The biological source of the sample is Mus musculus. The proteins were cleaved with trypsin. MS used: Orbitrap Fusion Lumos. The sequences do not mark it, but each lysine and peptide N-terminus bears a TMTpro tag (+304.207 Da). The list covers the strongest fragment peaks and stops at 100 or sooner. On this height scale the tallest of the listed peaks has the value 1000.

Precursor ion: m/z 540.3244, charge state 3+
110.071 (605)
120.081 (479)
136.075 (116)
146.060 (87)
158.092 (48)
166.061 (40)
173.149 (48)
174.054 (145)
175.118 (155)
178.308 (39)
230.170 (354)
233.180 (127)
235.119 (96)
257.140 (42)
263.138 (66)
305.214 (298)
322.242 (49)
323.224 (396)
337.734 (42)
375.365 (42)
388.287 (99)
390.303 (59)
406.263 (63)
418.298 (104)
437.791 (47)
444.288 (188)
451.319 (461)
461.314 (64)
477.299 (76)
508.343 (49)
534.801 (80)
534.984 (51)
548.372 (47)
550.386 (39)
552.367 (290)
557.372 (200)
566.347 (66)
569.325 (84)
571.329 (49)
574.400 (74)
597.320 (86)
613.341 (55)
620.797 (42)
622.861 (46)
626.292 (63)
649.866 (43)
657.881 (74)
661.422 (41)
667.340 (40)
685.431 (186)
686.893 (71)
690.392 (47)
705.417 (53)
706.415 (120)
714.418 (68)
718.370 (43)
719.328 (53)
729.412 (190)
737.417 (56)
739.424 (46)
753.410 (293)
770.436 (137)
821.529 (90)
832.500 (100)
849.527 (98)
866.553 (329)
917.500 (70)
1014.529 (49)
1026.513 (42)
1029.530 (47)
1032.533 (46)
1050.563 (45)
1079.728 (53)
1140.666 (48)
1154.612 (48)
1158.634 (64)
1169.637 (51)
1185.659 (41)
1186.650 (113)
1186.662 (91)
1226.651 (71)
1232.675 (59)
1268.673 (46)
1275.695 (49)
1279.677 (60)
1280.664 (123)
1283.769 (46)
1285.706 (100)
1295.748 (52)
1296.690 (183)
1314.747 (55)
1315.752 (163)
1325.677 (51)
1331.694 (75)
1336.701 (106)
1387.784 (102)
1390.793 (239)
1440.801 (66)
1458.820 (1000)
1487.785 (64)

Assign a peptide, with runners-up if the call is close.
RLQFW[Dioxidation]TK
Match confidence: 90%

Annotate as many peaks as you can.
mz,ion
120.081,immonium F
305.214,tag ion
451.319,y1
461.314,b1
552.367,y2
557.372,b2-NH3
574.400,b2
685.431,b3-NH3
753.410,y3-NH3
770.436,y3
821.529,a4
832.500,b4-NH3
849.527,b4
917.500,y4
1050.563,b5-NH3

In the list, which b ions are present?
b1, b2 and b4.